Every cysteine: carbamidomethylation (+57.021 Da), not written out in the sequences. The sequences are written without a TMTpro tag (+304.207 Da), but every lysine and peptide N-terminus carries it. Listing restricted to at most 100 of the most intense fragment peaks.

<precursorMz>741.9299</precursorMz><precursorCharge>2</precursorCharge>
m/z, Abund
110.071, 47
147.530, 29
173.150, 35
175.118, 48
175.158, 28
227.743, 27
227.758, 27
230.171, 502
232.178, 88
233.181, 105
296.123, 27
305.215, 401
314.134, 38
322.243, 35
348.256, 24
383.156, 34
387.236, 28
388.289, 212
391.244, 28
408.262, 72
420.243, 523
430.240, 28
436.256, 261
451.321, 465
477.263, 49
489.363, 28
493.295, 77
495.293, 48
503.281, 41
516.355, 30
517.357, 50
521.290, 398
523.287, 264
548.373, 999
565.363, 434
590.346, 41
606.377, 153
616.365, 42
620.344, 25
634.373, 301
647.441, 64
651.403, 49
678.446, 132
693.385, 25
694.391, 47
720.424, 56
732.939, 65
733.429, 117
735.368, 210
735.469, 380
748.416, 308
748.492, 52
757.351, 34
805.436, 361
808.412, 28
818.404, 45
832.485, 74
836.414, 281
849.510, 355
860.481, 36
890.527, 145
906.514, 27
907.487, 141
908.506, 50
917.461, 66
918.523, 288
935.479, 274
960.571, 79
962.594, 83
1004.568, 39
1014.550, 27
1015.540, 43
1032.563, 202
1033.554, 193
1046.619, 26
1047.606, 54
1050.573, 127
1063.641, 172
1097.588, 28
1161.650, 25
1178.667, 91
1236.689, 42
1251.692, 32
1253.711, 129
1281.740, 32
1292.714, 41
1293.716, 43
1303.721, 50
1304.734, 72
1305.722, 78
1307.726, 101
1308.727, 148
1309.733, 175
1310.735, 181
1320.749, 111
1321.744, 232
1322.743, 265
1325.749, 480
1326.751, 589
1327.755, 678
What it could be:
#1 MSPDTVPK | 99%
Formula: C53[13C]14H113N11[15N]4O19S
Calculated monoisotopic mass: 1481.8409 Da
Bonds covered: 7 of 7
Protein: Centrosome-associated protein ALMS1 (ALMS1, Q8TCU4)
Position in protein: 463-470
Protein's organism: Homo sapiens
Neutral mass: 1481.845 Da
Order not fixed by the main ion series: none
Matched peaks:
  296.12 int PDT-H2O
  305.22 whole tag
  314.13 int PDT
  408.26 a1
  436.26 b1
  451.32 y1
  495.29 a2
  523.29 b2
  548.37 y2
  620.34 b3
  647.44 y3
  735.37 b4
  748.49 y4
  818.40 b5-H2O
  836.41 b5
  907.49 a6
  935.48 b6
  960.57 y6
  1047.61 y7
Further peaks fit a co-eluting peptide: DTINGLNK [z=2] - b2 521.29, y2 565.36, b3 634.37, y3 678.45, y4 735.47, b4 748.42, b5 805.44, y5 849.51, b6 918.52, y6 962.59, b7 1032.56, y7 1063.64

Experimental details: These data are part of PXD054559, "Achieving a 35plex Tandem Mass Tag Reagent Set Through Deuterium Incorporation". The material is from Homo sapiens. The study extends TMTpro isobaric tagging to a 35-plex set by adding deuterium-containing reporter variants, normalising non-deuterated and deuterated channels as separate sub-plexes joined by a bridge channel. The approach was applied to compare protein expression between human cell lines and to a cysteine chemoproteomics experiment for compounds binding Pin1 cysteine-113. Sample conditions: material: cells. The digest was prepared with trypsin. How were the ions fragmented? By HCD.